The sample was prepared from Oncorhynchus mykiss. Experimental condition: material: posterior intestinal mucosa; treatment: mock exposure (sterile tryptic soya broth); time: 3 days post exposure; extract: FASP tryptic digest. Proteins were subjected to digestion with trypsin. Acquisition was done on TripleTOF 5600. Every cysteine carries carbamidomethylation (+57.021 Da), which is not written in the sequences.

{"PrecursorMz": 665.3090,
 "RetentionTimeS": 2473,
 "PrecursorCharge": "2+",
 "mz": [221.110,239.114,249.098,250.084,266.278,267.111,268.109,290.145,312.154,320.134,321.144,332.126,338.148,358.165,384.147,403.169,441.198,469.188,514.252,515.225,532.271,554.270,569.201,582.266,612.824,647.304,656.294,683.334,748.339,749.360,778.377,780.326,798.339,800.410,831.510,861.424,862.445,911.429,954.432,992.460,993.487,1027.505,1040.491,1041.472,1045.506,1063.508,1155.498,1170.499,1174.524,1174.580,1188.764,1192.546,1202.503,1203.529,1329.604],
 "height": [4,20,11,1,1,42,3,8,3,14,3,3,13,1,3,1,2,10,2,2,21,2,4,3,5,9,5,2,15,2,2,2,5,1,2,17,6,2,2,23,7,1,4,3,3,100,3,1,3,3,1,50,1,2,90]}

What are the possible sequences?
HEAMITDLEDR (99%)

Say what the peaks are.
1063.508 -> y9+, 1329.604 -> precursor+, 1192.546 -> y10+, 267.111 -> b2+, 992.460 -> y8+, 532.271 -> y4+, 239.114 -> a2+, 861.424 -> y7+, 748.339 -> y6+, 320.134 -> b3-H2O+, 338.148 -> b3+, 249.098 -> b2-H2O+, 469.188 -> b4+, 647.304 -> y5+, 290.145 -> y2+, 656.294 -> precursor-H2O++, 798.339 -> b7+, 1040.491 -> b9+, 1155.498 -> b10+, 1045.506 -> y9-H2O+, 1174.524 -> y10-H2O+, 332.126 -> internal EAM, 582.266 -> b5+, 911.429 -> b8+, 514.252 -> y4-H2O+, 780.326 -> b7-H2O+

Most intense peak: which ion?
Identity of m/z 1063.508: y9+ - the last 9 residues (AMITDLEDR), charge 1+.

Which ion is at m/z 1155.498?
Ion: b10+. m/z: 1155.498. Corresponds to the first 10 residues (HEAMITDLED), charge 1+.

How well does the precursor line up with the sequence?
Since the calculated m/z is 665.3088, the error works out to +0.3 ppm.